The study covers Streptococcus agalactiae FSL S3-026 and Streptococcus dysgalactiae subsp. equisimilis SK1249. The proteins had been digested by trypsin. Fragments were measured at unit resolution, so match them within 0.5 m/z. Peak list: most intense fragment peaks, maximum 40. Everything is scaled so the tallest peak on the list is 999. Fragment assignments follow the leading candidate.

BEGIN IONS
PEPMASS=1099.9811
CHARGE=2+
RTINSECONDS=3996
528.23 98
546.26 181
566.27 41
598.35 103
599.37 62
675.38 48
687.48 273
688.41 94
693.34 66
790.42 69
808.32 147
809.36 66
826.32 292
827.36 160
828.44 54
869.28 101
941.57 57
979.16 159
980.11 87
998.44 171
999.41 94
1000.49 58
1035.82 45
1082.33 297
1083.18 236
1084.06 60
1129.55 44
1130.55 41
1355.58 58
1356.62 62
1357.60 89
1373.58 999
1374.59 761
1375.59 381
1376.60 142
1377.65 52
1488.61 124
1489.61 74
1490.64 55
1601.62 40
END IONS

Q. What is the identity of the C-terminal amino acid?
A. K = lysine.

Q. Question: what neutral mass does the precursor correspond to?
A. 2197.948 Da. Working: subtract the proton mass 1.00728 from the m/z, then multiply by 2.

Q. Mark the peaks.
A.
  598.35 y4
  827.36 y7
  998.44 y9
  1129.55 y10
  1373.58 y12
  687.48 y12 2+
  1488.61 y13
  869.28 y15 2+
  979.16 y17 2+
  826.32 b7
  1601.62 b15
  1356.62 y12-NH3
  546.26 b5-H2O
  693.34 b6-H2O
  808.32 b7-H2O
  828.44 y7 isotope
  999.41 y9 isotope
  1374.59 y12 isotope
  1489.61 y13 isotope

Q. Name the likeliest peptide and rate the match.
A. ELGYTFDPFMGNGGDWQHK
Assignment confidence: 0.99

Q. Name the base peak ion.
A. The signal at m/z 1373.58 is annotated y12: the last 12 residues (PFMGNGGDWQHK), charge 1+.